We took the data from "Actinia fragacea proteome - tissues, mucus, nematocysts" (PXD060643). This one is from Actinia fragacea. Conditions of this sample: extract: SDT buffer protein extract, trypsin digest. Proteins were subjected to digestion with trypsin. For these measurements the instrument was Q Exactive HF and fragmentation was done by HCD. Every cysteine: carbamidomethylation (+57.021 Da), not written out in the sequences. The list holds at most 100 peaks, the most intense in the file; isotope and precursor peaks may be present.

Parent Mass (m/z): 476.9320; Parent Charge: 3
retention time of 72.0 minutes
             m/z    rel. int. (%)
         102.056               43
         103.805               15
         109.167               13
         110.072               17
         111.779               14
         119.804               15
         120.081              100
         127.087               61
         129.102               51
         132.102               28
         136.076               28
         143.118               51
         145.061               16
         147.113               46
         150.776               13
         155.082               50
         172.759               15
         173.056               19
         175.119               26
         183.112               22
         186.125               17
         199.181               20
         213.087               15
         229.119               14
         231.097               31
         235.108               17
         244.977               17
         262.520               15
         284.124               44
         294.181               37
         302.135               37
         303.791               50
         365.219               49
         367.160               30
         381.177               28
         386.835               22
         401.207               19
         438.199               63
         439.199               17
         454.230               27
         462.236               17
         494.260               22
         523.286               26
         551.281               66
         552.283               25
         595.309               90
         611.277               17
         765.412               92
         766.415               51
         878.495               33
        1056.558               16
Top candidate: GPPDAILGITEAFK (confidence 99%)
Modifications: none; Formula: C66H105N15O20; Calculated monoisotopic mass: 1427.7660 Da; Intensity explained: 68%; Cleavages seen: 10 of 13; Measured neutral mass: 1427.774 Da
Assigned peaks: 147.113 -> y1, 294.181 -> y2, 365.219 -> y3, 183.112 -> y3^2+, 494.260 -> y4, 595.309 -> y5, 765.412 -> y7, 878.495 -> y8, 155.082 -> b2, 367.160 -> b4, 438.199 -> b5, 551.281 -> b6, 129.102 -> y1-H2O, 127.087 -> a2, 523.286 -> a6, 213.087 -> int. PD, 231.097 -> int. TE, 284.124 -> int. PDA, 302.135 -> int. TEA, 381.177 -> int. PPDA, 102.056 -> E immonium, 120.081 -> F immonium, 439.199 -> b5 iso1, 552.283 -> b6 iso1, 766.415 -> y7 iso1